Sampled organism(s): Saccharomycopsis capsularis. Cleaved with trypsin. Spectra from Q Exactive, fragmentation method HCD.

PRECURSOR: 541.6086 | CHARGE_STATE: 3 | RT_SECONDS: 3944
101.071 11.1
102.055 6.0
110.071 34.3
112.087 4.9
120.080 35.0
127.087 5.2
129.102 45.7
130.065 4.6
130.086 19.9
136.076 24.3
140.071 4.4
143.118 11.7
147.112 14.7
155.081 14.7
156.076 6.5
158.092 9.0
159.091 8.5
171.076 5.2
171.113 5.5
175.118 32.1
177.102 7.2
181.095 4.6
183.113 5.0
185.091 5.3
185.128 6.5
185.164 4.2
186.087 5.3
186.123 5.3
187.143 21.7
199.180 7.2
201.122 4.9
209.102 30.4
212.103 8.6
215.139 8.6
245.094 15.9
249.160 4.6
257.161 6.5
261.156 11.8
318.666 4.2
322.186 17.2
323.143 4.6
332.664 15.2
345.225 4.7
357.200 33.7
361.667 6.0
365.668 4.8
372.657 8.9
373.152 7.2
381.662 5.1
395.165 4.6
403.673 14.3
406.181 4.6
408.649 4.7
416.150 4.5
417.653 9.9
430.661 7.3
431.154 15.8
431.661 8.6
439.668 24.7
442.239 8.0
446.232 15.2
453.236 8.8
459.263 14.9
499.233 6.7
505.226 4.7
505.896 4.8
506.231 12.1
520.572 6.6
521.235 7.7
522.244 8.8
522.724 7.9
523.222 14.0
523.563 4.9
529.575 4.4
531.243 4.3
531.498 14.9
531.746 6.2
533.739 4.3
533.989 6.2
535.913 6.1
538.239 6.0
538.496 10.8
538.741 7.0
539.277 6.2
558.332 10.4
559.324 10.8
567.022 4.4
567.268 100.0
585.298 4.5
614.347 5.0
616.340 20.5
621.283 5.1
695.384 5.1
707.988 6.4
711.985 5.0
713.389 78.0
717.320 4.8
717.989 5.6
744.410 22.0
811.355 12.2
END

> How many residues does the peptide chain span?
16 residues.

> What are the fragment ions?
y1 (147.112), y3 (261.156), y5 (446.232), y6 (559.324), y7 (616.340), y8 (713.389), y8^2+ (357.200), b2 (209.102), b3 (322.186), b5 (567.268), b6^2+ (332.664), b7 (811.355), b7^2+ (406.181), y1-H2O (129.102), y1-NH3 (130.086), y2-H2O (186.123), a5 (539.277), Imm-Q (101.071), Imm-H (110.071)

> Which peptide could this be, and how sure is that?
AHLMNPM[+15.9949]VPGLGQGGK
Posterior probability: 99%

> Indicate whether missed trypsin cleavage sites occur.
No, none.

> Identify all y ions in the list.
y1, y3, y5, y6, y7 and y8.

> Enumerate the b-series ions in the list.
b2, b3, b5, b6 and b7.